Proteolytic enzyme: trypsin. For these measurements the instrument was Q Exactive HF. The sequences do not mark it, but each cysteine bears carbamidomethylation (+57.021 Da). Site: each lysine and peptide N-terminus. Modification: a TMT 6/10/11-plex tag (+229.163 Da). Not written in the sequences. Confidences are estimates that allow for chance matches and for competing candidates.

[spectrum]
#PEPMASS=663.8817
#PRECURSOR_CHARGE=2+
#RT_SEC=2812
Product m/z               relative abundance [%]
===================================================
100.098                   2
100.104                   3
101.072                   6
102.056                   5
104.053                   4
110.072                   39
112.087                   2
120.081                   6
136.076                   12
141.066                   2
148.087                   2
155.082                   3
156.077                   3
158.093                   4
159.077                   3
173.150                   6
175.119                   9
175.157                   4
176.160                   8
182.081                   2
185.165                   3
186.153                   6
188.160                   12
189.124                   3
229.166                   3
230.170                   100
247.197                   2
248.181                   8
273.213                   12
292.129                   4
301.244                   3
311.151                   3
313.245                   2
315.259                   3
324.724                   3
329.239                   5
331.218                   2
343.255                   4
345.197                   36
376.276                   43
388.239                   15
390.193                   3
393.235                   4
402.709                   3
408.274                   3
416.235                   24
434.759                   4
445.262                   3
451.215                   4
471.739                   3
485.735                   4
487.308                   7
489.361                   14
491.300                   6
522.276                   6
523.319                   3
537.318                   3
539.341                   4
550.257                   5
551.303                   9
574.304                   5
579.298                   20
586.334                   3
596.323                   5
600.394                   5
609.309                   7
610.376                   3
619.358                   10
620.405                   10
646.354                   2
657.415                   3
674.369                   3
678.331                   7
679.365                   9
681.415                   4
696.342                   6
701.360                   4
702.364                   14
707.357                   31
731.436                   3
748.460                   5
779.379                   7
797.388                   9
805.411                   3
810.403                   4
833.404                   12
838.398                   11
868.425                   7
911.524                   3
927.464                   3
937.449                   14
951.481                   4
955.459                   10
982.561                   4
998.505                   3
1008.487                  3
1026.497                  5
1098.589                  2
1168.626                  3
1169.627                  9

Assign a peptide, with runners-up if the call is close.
{"DAYQMLK": "99%"}

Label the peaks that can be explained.
376.276 -> y1 | 489.361 -> y2 | 620.405 -> y3 | 748.460 -> y4 | 911.524 -> y5 | 982.561 -> y6 | 345.197 -> b1 | 416.235 -> b2 | 579.298 -> b3 | 707.357 -> b4 | 838.398 -> b5 | 951.481 -> b6 | 731.436 -> y4-NH3 | 388.239 -> a2 | 551.303 -> a3 | 679.365 -> a4 | 810.403 -> a5 | 101.072 -> imm Q | 104.053 -> imm M | 136.076 -> imm Y | 230.170 -> intact tag
Probably mixed in: YESSTASALVA [z=2] - 189.124 -> y2 | 522.276 -> b2 | 609.309 -> b3 | 696.342 -> b4 | 797.388 -> b5 | 868.425 -> b6 | 955.459 -> b7 | 1026.497 -> b8